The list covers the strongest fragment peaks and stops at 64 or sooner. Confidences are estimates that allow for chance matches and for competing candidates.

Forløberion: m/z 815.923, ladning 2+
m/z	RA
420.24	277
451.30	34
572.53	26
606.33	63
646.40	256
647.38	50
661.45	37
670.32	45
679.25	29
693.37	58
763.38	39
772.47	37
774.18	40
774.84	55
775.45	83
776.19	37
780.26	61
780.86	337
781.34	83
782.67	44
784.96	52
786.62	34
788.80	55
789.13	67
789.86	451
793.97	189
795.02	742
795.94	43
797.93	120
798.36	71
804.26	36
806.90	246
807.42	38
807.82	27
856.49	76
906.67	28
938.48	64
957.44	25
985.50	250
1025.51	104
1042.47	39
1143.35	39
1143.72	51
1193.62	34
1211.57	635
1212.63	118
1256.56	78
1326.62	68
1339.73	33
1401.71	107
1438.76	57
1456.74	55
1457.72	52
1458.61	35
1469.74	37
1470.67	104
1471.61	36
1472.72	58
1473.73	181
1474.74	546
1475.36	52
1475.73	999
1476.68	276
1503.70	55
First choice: (+304.21)-DWSYEGTLTVR
Assignment confidence: 99%
Mods: a TMTpro tag on the N-terminus | Elemental formula: C67[13C]7H112N16[15N]2O23 | Matched intensity: 33% | Bonds covered: 8 of 10 | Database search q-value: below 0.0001 | Organism: Streptomyces formicae | Neutral mass: 1629.831 Da
Ion assignments: b1 at 420.24 | b2 at 606.33 | y6 at 646.40 | y6 13C at 647.38 | b3 at 693.37 | y7 at 775.45 | precursor-H2O^2+ at 806.90 | b4 at 856.49 | y8 at 938.48 | a5 at 957.44 | b5 at 985.50 | y9 at 1025.51 | b6 at 1042.47 | y10-H2O at 1193.62 | y10 at 1211.57 | y10 13C at 1212.63 | b8 at 1256.56 | b9-H2O at 1339.73 | b10-H2O at 1438.76 | b10 at 1456.74 | b10 13C at 1457.72

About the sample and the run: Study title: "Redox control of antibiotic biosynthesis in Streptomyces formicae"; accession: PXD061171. Organism: Streptomyces formicae. Recorded for this sample: material: whole-cell biomass; medium: SFM agar; time: 5 days growth. Peptides were produced with trypsin as the protease. Precursors were fragmented using CID; instrument: Orbitrap Eclipse. MS2 resolution: low (0.5 m/z tolerance).